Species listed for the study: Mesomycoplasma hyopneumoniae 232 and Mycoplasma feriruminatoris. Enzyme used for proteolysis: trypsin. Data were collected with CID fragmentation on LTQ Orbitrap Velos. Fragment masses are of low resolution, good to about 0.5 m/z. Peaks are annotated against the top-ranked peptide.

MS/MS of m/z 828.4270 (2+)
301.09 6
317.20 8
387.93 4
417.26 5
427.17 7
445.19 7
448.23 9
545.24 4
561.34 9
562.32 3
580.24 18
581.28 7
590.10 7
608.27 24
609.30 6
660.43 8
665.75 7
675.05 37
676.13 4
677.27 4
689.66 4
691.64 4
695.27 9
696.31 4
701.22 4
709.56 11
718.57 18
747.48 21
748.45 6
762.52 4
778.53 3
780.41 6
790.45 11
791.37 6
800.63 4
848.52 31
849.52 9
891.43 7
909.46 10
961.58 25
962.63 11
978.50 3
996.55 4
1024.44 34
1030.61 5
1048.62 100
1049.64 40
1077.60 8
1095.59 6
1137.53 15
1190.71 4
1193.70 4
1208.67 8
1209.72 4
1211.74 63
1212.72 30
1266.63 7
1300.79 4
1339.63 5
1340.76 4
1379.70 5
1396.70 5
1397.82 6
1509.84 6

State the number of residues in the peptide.
Length: 15 residues.

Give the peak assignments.
317.20 y3
417.26 a4
427.17 b4-H2O
445.19 b4
448.23 y4
561.34 y5
562.32 y5 isotope
580.24 a5
608.27 b5
609.30 b5 isotope
660.43 y6
675.05 y12++
677.27 b6-H2O
695.27 b6
696.31 b6 isotope
709.56 y13-H2O++
718.57 y13++
747.48 y7
748.45 y7 isotope
780.41 a7
790.45 b7-H2O
791.37 b7-H2O isotope
848.52 y8
849.52 y8 isotope
891.43 b8-H2O
909.46 b8
961.58 y9
962.63 y9 isotope
978.50 b9-H2O
996.55 b9
1030.61 y10-H2O
1048.62 y10
1049.64 y10 isotope
1077.60 b10-H2O
1095.59 b10
1190.71 b11-H2O
1193.70 y11-H2O
1208.67 b11
1209.72 b11 isotope
1211.74 y11
1212.72 y11 isotope
1339.63 b12
1340.76 b12 isotope
1396.70 b13
1509.84 b14

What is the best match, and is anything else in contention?
GYSHYSLTSVLMGIK
Estimated confidence: 0.99
Also possible: nothing close